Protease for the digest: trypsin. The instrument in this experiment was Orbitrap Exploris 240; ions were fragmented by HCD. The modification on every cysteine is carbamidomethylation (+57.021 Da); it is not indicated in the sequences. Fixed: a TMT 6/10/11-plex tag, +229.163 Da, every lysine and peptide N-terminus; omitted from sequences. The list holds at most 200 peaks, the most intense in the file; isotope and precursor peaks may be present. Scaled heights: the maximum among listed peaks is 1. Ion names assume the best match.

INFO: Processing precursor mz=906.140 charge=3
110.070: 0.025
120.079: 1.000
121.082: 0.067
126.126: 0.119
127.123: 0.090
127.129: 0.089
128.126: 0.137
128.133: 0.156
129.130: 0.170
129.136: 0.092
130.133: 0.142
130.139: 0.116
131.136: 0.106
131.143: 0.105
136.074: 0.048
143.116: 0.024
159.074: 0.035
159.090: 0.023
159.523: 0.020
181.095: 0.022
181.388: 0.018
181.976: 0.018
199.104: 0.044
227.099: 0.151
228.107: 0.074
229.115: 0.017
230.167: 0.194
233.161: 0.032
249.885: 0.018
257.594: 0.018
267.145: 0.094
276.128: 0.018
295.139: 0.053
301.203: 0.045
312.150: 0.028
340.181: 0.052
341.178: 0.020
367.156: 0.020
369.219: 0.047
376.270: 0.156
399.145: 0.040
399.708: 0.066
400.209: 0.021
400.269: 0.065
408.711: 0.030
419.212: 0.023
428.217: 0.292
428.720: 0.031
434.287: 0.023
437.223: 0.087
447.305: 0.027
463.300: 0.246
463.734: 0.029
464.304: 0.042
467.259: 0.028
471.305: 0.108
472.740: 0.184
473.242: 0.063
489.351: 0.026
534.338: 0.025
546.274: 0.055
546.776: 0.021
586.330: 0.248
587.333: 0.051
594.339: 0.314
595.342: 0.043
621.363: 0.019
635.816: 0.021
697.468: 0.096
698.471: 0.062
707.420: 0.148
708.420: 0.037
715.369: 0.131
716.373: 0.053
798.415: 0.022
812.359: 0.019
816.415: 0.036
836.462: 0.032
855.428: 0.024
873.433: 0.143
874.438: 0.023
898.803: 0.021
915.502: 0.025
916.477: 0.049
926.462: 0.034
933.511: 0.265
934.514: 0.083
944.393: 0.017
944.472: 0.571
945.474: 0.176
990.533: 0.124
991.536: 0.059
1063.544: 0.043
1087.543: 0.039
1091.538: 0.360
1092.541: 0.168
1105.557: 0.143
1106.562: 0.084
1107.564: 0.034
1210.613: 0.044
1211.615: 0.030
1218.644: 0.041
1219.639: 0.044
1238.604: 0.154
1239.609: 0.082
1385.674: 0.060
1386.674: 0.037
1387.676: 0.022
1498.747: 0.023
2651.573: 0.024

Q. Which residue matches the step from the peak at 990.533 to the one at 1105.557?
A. The gap is 115.024, which matches asparagine (N) with deamidation, residue mass 115.027.

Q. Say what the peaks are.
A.
Imm-F 120.079
Imm-F M+1 121.082
reporter ion 126.126
reporter ion 127.123
reporter ion 127.129
reporter ion 128.126
reporter ion 128.133
reporter ion 129.130
reporter ion 129.136
reporter ion 130.133
reporter ion 130.139
reporter ion 131.136
reporter ion 131.143
internal TG 159.074
internal PE-CO 199.104
internal PE 227.099
internal IN[Deamidated] 229.115
intact tag 230.167
internal FF-CO 267.145
internal GAF 276.128
internal FF 295.139
b1 301.203
internal PEI 340.181
y1 376.270
internal N[Deamidated]GPE 399.145
b2 400.269
y2 463.300
y2 M+1 464.304
y6^2 467.259
b3 471.305
b4 586.330
b4 M+1 587.333
y3 594.339
y3 M+1 595.342
y4 707.420
y4 M+1 708.420
b5 715.369
b5 M+1 716.373
b6 816.415
y5 836.462
b7-H2O 855.428
b7 873.433
b7 M+1 874.438
y6-H2O 915.502
y6-NH3 916.477
b8-H2O 926.462
y6 933.511
y6 M+1 934.514
b8 944.472
b8 M+1 945.474
y7 990.533
y7 M+1 991.536
a9 1063.544
y8-H2O 1087.543
b9 1091.538
b9 M+1 1092.541
y8 1105.557
y8 M+1 1106.562
y8 M+2 1107.564
a10 1210.613
a10 M+1 1211.615
y9 1218.644
y9 M+1 1219.639
b10 1238.604
b10 M+1 1239.609
b11 1385.674
b11 M+1 1386.674
b11 M+2 1387.676
b12 1498.747

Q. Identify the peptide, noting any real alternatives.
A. AVAN[Deamidated]ETGAFFFLIN[Deamidated]GPEIMSK
How sure: 0.99

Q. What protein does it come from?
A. Transitional endoplasmic reticulum ATPase (Vcp, Q01853), residues 257 to 277.